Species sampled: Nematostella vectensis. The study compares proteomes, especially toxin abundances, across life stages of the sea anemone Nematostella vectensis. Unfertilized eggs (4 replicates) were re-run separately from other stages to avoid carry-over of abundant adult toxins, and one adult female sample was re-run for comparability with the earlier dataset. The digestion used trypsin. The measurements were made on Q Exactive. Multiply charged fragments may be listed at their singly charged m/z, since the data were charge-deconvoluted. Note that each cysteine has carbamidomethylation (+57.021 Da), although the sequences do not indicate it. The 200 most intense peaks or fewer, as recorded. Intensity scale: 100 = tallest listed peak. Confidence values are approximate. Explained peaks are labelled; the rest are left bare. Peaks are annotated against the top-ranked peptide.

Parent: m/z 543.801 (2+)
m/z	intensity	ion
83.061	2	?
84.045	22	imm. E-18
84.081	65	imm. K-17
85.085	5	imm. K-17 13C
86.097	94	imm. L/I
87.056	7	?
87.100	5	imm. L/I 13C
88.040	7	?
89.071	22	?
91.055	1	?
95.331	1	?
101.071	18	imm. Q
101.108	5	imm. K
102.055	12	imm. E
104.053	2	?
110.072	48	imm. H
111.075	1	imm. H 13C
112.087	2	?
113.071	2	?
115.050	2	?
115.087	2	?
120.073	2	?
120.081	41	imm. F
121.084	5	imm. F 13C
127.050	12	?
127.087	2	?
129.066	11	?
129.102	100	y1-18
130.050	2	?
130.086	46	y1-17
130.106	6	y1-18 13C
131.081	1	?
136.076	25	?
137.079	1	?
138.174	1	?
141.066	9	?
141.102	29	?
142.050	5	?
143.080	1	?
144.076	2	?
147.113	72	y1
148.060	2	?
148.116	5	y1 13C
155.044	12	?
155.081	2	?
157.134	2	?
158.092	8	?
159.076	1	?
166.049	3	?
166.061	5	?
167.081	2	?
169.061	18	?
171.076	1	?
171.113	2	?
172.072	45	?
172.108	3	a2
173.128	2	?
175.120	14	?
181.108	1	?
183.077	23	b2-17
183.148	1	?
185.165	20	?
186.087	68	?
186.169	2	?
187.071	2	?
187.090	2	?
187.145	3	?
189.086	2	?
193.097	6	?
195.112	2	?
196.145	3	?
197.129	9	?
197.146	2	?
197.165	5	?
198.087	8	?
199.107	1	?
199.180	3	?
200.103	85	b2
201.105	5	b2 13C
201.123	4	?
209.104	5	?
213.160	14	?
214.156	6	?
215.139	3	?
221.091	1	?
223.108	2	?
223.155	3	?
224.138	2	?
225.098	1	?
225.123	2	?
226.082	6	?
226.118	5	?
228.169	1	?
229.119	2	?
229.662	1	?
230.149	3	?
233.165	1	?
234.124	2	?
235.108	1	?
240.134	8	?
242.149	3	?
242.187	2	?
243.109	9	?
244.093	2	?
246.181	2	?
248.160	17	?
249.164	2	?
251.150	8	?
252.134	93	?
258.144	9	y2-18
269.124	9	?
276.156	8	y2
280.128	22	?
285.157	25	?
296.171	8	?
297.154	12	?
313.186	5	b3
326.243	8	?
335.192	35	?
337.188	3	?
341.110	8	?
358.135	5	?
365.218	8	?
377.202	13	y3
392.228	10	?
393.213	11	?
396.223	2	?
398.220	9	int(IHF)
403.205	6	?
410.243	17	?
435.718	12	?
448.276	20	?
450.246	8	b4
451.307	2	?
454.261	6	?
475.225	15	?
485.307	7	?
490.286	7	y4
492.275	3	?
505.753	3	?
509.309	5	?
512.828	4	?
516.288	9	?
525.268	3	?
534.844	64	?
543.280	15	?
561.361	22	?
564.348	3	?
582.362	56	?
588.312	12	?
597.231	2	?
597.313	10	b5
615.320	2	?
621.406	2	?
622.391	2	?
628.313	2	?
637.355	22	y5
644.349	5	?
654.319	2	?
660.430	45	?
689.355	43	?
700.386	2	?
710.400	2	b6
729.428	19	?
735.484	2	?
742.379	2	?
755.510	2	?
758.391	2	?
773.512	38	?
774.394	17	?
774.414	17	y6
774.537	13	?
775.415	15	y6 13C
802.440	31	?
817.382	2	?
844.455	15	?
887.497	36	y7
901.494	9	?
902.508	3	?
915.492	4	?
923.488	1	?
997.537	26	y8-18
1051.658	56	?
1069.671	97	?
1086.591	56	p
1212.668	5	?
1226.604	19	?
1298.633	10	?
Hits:
- AQIHFLTEK (very strong)
Mods: none
Molecular formula: C50H79N13O14
Theoretical neutral mass: 1085.5869 Da
Explained intensity: 37%
Cleavages seen: 7 of 8
Protein: Mitochondrial import receptor subunit TOM70 (NEMVEDRAFT_v1g234457, A7RTM1)
Location: 364-372
Observed mass: 1085.587 Da